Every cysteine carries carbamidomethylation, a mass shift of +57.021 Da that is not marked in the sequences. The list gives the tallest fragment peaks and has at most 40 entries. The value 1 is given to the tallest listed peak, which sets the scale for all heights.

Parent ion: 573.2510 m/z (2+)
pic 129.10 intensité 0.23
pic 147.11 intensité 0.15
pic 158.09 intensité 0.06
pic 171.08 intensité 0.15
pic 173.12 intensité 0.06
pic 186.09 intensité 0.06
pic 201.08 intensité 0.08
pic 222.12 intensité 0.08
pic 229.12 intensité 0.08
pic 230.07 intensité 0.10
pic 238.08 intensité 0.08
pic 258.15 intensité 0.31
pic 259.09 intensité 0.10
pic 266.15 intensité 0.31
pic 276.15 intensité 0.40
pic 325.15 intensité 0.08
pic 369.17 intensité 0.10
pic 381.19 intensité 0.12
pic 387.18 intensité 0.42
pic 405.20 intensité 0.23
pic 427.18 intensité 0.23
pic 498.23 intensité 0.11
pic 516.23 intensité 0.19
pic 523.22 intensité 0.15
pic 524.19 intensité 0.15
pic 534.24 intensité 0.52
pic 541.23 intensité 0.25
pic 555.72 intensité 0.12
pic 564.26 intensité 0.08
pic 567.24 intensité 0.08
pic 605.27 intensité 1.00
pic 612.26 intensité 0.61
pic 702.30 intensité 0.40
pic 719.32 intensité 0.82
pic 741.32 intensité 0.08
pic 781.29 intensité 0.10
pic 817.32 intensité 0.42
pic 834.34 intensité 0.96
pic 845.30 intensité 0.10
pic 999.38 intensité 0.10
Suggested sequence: [Gln->pyro-Glu]-QSLDNAEEEK
Confidence: 0.99
Other contenders: none in contention
Mods: cyclisation to pyroglutamate on the N-terminus | Bond coverage: 7 of 9 | Measured neutral mass: 1144.487 Da | Order not fixed by the main ion series: Q1-L3
Ions assigned: y1 = 147.11, y2 = 276.15, y3 = 405.20, y4 = 534.24, y5 = 605.27, y6 = 719.32, y7 = 834.34, b4 = 427.18, b5 = 541.23, b6 = 612.26, b9 = 999.38, y1-H2O = 129.10, y2-H2O = 258.15, y3-H2O = 387.18, y4-H2O = 516.23, y7-NH3 = 817.32, b5-H2O = 523.22, AE internal = 201.08, LD internal = 229.12, EE internal = 259.09

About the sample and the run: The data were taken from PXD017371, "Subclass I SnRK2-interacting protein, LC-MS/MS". The sample is from Arabidopsis thaliana. Conditions of this sample: material: seedlings, GFP immunoprecipitate; extract: anti-GFP co-immunoprecipitation. Proteolytic enzyme: trypsin. Instrument: TripleTOF 5600.